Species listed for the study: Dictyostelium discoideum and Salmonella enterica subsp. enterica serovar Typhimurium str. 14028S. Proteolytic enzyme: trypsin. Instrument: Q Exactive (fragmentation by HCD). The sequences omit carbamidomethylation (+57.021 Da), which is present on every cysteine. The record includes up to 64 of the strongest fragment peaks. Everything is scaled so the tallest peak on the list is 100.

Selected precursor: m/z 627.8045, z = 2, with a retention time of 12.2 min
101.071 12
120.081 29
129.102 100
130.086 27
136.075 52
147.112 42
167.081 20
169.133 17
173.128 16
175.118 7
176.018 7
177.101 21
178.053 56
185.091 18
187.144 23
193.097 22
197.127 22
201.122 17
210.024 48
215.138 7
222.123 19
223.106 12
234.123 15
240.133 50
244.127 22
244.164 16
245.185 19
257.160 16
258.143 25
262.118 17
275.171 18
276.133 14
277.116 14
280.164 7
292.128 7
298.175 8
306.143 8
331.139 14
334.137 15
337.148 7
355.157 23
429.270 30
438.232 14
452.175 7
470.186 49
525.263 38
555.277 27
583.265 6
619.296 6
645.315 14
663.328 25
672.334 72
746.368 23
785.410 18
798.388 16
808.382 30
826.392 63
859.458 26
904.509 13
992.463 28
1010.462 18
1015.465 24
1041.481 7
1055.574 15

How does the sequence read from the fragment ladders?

The uncharged mass of the precursor at m/z 627.8045 (2+) is 1253.594 Da.

y series, C-terminal end first, starting from the mass of water plus a proton (19.018):
y1 147.112: +128.094 = K
y2 275.171: +128.059 = Q
y3 438.232: +163.061 = Y
y4 525.263: +87.031 = S
y5 672.334: +147.071 = F
y6 785.410: +113.076 = L/I
y8 1015.465: +230.055 = tentatively D + D
From the last y ion to the whole peptide (MH+): 239.14 = a stretch that the mass alone does not identify

Beginning at a proton (1.007), read the b ions from the N-terminus:
b? 240.133: +239.126 = a stretch that the mass alone does not identify
b? 355.157: +115.024 = D
b? 470.186: +115.029 = D
b? 583.265: +113.079 = L/I

Result: [239.126]DDLFSYQK, incomplete where a mass is shown. Read L as L or I.

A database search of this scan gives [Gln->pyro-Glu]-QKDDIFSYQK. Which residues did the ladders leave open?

The gap of 239.126 is [Gln->pyro-Glu]-QK, calculated 239.127.
The peptide's calculated mass is 1253.593 Da.

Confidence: 99%
Peak identities:
m/z 129.102: y(1)-H2O
m/z 672.334: y(5)
m/z 136.075: immonium Y
m/z 240.133: b(2)
m/z 470.186: b(4)
m/z 147.112: y(1)
m/z 525.263: y(4)
m/z 120.081: immonium F
m/z 555.277: a(5)
m/z 130.086: y(1)-NH3
m/z 258.143: y(2)-NH3
m/z 1015.465: y(8)
m/z 355.157: b(3)
m/z 222.123: b(2)-H2O
m/z 275.171: y(2)
m/z 785.410: y(6)
m/z 257.160: y(2)-H2O
m/z 438.232: y(3)
m/z 101.071: immonium Q
m/z 223.106: b(2)-NH3
m/z 337.148: b(3)-H2O
m/z 452.175: b(4)-H2O
m/z 619.296: prec-NH3^2+
m/z 583.265: b(5)